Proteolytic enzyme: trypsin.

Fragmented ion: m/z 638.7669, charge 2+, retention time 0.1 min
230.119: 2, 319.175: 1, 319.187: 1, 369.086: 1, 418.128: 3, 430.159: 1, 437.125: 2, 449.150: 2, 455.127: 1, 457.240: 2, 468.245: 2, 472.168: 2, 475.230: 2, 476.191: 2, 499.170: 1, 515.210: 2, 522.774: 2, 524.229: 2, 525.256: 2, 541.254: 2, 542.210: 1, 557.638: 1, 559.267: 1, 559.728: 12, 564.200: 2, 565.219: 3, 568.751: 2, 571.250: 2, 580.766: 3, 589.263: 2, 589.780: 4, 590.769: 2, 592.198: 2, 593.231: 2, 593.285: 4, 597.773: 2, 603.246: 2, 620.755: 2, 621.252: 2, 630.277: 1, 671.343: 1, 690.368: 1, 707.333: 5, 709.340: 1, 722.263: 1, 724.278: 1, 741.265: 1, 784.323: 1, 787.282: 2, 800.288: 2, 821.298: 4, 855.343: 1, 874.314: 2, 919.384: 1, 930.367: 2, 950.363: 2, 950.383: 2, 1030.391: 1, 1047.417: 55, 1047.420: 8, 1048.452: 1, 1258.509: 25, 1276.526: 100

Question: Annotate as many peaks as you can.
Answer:
m/z 319.175: y3 +GSR
m/z 593.285: y5 +HH
m/z 707.333: y6 +N
m/z 950.363: y7 +Y[Phospho]
m/z 1047.417: y8 +P
m/z 559.728: y9²⁺ +A
m/z 603.246: y10²⁺ +S
m/z 821.298: b7
m/z 1030.391: y8-NH3
m/z 515.210: y8-H2O²⁺
m/z 589.780: precursor-H3PO4²⁺
m/z 1276.526: precursor

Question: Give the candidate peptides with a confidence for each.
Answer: ASAPY[Phospho]NHHGSR [99%]

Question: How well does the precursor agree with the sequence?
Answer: The calculated m/z is 638.7646, so the error is +3.6 ppm.

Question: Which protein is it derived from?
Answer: Cleavage and polyadenylation specificity factor subunit 7 (CPSF7, Q8N684), residues 313 to 323.